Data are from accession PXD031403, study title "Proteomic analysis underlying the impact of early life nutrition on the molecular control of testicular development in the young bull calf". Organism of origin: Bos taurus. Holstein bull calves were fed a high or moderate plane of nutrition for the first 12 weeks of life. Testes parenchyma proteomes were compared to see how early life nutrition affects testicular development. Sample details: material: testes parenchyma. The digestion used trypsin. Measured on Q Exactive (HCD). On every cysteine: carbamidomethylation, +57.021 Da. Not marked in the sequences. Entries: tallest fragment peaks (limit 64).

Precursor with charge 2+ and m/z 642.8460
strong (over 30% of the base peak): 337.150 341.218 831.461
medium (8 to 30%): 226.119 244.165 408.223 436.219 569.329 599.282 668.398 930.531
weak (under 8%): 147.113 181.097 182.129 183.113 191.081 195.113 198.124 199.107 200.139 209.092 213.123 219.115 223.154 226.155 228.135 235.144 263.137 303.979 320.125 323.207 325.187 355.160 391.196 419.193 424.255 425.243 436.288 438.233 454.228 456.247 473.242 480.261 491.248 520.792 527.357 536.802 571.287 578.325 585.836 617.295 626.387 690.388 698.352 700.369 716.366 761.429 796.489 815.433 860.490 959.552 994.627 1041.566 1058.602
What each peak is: 147.113 y1; 244.165 y2; 341.218 y3; 456.247 y4; 569.329 y5; 668.398 y6; 831.461 y7; 930.531 y8; 1058.602 y9; 578.325 y10++; 355.160 b3; 454.228 b4; 617.295 b5; 716.366 b6; 226.155 y2-H2O; 323.207 y3-H2O; 438.233 y4-H2O; 1041.566 y9-NH3; 520.792 y9-H2O++; 209.092 b2-H2O; 337.150 b3-H2O; 436.219 b4-H2O; 599.282 b5-H2O; 698.352 b6-H2O; 199.107 a2; 195.113 int. PP; 198.124 int. PQ-CO; 200.139 int. QV-CO; 226.119 int. PQ; 228.135 int. QV; 235.144 int. VY-CO; 263.137 int. VY; 325.187 int. PQV; 391.196 int. QVY; 425.243 int. VLDP; 491.248 int. YVLD
Candidates, best first:
1. EPQVYVLDPPK, firm
Chemical formula: C60H93N13O18
Theoretical neutral mass: 1283.6762 Da
Error: +1.0 ppm
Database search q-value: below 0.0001
Precursor neutral mass: 1283.677 Da